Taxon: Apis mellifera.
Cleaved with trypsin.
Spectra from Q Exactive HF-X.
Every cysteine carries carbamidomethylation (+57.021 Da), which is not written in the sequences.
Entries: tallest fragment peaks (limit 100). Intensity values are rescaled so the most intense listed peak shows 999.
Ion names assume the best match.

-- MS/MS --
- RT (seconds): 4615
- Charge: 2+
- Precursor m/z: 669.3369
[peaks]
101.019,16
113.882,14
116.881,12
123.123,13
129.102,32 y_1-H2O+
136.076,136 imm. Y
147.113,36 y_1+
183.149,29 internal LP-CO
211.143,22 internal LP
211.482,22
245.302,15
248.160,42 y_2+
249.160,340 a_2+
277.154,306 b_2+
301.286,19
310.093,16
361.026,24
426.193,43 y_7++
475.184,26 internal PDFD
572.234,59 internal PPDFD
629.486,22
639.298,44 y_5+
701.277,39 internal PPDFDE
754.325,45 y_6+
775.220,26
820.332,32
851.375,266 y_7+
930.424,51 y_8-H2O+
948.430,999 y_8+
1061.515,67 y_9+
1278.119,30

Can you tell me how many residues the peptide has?
Number of residues: 11.

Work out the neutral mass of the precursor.
First m/z − 1.00728, then × 2: 1336.659 Da.

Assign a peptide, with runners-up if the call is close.
LYLPPDFDETK
Confidence: almost certain
Next best: none close

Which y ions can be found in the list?
y1, y2, y5, y6, y7, y8 and y9.

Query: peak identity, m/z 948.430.
m/z 948.430 is assigned as y_8+, that is, the last 8 residues (PPDFDETK), charge 1+.

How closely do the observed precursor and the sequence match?
+3.1 ppm, based on a calculated m/z of 669.3348.

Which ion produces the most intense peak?
mz=948.430; ion=y_8+; description=the last 8 residues (PPDFDETK), charge 1+